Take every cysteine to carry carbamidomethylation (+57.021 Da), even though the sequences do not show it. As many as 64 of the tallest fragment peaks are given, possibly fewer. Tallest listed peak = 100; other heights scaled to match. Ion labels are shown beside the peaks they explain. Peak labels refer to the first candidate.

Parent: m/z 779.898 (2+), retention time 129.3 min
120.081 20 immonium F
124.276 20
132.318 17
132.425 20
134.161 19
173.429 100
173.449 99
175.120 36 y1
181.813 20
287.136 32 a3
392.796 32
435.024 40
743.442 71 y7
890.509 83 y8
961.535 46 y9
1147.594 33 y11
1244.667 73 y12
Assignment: (ac)-ANSPDAAFSSPALLR [probable]
Molecular formula: C68H107N19O23
Monoisotopic mass: 1557.7787 Da
Intensity explained: 52%
Protein: Phosphorylase b kinase regulatory subunit beta (Phkb, Q7TSH2)
Protein's organism: Mus musculus
Observed mass: 1557.781 Da

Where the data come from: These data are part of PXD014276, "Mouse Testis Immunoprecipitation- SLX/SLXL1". Sample species: Mus musculus. Sample details: material: testis lysate; treatment: SLX/SLXL1 antibody immunoprecipitation. The proteins underwent trypsin digestion. Fragmentation was done with HCD.